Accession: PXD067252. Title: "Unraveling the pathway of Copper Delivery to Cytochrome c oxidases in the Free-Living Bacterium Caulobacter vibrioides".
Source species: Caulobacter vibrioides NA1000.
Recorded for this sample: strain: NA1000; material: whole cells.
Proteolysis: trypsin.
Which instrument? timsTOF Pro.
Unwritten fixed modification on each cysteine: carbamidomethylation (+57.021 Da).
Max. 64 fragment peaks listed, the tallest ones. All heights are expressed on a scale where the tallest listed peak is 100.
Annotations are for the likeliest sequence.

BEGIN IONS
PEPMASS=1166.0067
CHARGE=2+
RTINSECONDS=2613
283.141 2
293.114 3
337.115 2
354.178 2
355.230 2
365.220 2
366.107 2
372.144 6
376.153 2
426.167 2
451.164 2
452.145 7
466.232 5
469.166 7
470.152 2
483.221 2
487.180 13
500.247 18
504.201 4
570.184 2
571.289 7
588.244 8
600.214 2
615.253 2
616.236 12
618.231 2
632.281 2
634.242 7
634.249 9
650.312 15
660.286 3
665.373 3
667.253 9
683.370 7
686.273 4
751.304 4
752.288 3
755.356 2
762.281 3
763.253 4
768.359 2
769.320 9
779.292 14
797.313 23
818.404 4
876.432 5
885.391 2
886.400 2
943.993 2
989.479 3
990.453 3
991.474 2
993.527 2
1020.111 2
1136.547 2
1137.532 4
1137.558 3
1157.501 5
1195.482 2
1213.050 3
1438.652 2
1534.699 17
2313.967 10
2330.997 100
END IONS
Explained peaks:
466.232  y4
650.312  y6 +PS
818.404  y8 +PA
989.479  y10 +NG
1136.547  y11 +F
1534.699  y14 +PDW
372.144  b3 +ENQ
487.180  b4 +D
634.249  b5 +F
797.313  b6 +Y
1195.482  b9 +PDW
469.166  b4-H2O
470.152  b4-NH3
616.236  b5-H2O
779.292  b6-H2O
769.320  a6
1157.501  p-NH3^2
2330.997  p
376.153  internal YPD
426.167  internal DFY
Assignment: ENQDFYPDWFNGPAPSFGDK - 90%
Mods: none; Elemental formula: C108H139N25O34; Theoretical neutral mass: 2329.9916 Da; Share of listed intensity explained: 61%; Protein: Type-5 uracil-DNA glycosylase (CCNA_01618, A0A0H3C7W0); Precursor neutral mass: 2329.999 Da; Residues whose order the peaks leave open: E1-Q3, P7-W9, N11-G12, P13-A14, P15-S16, F17-K20